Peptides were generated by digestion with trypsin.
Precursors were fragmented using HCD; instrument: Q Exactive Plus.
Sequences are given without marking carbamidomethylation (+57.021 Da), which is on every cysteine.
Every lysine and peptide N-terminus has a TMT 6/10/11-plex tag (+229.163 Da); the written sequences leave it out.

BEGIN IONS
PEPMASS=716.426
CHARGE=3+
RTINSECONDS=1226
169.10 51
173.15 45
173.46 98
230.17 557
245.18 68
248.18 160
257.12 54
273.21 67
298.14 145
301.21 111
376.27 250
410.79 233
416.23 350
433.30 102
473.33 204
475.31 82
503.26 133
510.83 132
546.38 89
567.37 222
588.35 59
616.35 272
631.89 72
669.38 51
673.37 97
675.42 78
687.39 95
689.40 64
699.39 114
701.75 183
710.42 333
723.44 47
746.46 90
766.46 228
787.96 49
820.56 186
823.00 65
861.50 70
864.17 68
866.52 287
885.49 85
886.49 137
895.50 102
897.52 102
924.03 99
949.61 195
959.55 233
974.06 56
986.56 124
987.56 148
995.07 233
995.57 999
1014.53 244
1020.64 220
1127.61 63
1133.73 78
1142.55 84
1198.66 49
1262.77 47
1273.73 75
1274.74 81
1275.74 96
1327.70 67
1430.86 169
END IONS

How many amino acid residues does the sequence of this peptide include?
Residues: 14.

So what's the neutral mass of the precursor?
Evaluating 3 × (m/z − 1.00728) gives 2146.256 Da.

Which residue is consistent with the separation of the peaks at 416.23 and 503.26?
Gap 87.03: serine (S), residue mass 87.03.

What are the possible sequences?
#1 ADSLTPAELAESKK (prob. 0.90)

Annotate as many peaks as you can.
int. PA (169.10) | whole tag (230.17) | a1 (273.21) | int. PAE (298.14) | b1 (301.21) | y1 (376.27) | y3(2+) (410.79) | b2 (416.23) | y4(2+) (475.31) | b3 (503.26) | y5(2+) (510.83) | y6(2+) (567.37) | a4 (588.35) | b4 (616.35) | y7(2+) (631.89) | b5-H2O (699.39) | prec-H2O(3+) (710.42) | y10(2+) (766.46) | y3 (820.56) | y11(2+) (823.00) | y12(2+) (866.52) | b7 (885.49) | b13(2+) (886.49) | y13(2+) (924.03) | y4 (949.61) | b8 (1014.53) | y5 (1020.64) | b9 (1127.61) | y6 (1133.73) | b10 (1198.66) | y7 (1262.77) | b11 (1327.70) | y9 (1430.86)

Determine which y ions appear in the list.
y1, y3, y4, y5, y6, y7, y9, y10, y11, y12 and y13.

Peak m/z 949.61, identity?
For m/z 949.61, the assignment is y4: the last 4 residues (ESKK), charge 1+.